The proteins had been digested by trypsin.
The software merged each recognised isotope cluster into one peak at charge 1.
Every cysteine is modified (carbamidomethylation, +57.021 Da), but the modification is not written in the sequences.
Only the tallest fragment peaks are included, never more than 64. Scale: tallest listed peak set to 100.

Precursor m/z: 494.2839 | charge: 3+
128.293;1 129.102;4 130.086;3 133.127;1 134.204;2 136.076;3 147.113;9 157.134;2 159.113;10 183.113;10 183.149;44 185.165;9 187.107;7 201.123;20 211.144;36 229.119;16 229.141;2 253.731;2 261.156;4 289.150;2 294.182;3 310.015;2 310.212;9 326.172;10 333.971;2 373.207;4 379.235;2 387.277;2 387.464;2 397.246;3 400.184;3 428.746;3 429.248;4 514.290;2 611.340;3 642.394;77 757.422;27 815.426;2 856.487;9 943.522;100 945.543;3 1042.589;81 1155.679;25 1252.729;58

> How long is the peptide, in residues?
The peptide is 13 residues long.

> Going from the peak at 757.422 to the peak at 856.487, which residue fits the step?
The spacing comes out at 99.065. That corresponds to valine (V), residue mass 99.068.

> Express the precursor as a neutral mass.
Result 1479.830 Da; calc: (m/z − 1.00728) × 3.

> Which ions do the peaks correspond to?
129.102 [y1-H2O] | 130.086 [y1-NH3] | 147.113 [y1] | 183.149 [int(PL-CO)] | 187.107 [y3++] | 201.123 [a2] | 211.144 [int(PL)] | 229.119 [b2] | 310.212 [int(PLV)] | 326.172 [b3] | 373.207 [y3] | 397.246 [int(PLVS)] | 428.746 [y7++] | 611.340 [int(PLVSVD)] | 642.394 [y5] | 757.422 [y6] | 856.487 [y7] | 943.522 [y8] | 1042.589 [y9] | 1155.679 [y10] | 1252.729 [y11]

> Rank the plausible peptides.
LDPLVSVDLRPEK (almost certain)